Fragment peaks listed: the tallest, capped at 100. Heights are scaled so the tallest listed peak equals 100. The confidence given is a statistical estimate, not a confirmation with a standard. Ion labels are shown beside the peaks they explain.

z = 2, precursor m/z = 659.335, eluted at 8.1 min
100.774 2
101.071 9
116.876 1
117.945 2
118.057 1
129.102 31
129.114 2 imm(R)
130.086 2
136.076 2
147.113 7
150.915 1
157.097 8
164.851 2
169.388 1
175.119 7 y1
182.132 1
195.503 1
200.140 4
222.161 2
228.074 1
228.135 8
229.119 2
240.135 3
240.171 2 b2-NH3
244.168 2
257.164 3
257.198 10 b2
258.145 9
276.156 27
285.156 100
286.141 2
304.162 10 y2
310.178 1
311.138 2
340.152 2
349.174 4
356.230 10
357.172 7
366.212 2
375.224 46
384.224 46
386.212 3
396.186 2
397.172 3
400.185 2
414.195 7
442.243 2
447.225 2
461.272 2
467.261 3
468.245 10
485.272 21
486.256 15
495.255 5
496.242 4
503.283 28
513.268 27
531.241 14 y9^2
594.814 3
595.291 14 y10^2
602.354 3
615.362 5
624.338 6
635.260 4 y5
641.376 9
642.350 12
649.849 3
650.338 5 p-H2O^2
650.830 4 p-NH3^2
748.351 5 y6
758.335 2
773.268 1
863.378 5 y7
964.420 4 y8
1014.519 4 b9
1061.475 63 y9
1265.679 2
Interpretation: KKPTDLSEDER, probability 99%
PTMs: none | Molecular formula: C54H92N16O22 | Calculated mass: 1316.6572 Da | Share of listed intensity explained: 22% | Cleavages seen: 8 of 10 | From protein: succinate dehydrogenase (Celly_1407, F0RHX0) | Position in protein: 311-321 | Species: Cellulophaga lytica | Measured neutral mass: 1316.655 Da | Stretches of unproven order: S7-D9

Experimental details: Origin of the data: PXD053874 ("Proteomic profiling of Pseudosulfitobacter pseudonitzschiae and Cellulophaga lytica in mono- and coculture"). Species listed for the study: Cellulophaga lytica and Pseudosulfitobacter pseudonitzschiae. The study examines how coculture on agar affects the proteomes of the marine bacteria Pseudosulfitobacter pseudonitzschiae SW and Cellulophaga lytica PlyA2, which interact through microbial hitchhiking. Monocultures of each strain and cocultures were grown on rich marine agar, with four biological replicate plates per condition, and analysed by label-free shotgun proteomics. Sample details: material: cells from agar colonies; medium: RMAR agar (1.2% agar). Proteolysis: trypsin. Acquisition details: instrument Orbitrap Exploris 480, fragmentation HCD.